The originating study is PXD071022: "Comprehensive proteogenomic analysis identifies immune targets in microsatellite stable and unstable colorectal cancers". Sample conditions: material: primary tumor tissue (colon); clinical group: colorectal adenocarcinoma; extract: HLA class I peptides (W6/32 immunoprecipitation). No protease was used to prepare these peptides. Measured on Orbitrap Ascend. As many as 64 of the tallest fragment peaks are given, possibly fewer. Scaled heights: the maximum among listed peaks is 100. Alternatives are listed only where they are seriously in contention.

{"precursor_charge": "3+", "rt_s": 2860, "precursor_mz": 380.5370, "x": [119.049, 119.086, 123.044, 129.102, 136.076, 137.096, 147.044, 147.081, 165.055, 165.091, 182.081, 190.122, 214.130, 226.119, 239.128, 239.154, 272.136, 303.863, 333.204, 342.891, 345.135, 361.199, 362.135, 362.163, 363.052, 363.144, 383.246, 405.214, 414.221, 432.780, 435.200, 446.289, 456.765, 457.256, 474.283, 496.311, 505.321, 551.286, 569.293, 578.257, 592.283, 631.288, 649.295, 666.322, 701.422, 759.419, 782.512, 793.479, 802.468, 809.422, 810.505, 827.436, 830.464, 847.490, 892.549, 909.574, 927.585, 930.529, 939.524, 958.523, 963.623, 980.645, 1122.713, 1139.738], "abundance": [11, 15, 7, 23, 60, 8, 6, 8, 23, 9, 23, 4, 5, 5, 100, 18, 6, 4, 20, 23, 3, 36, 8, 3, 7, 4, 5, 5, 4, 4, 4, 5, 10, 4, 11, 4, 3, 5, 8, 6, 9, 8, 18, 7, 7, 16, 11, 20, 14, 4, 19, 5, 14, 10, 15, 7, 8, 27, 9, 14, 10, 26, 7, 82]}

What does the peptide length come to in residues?
9 residues long.

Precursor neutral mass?
1138.589 Da = 3 × (m/z − 1.00728).

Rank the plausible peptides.
1. RGFLAREQY 99%

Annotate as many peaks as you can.
136.076,Imm-Y
182.081,y1+
214.130,b2+
333.204,a3+
361.199,b3+
446.289,a4+
457.256,b4-NH3+
474.283,b4+
578.257,y4-NH3+
649.295,y5-NH3+
666.322,y5+
701.422,b6+
802.468,a7+
830.464,b7+
930.529,a8+
958.523,b8+

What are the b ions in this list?
b2, b3, b4, b6, b7 and b8.

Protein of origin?
5'(3')-deoxyribonucleotidase, cytosolic type (NT5C, Q8TCD5), residues 42 to 50.

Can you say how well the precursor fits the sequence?
The calculated m/z comes out at 380.5367, for an error of +0.7 ppm.

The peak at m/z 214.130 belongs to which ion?
The ion observed at m/z 214.130 is b2+. It represents the first 2 residues (RG), charge 1+.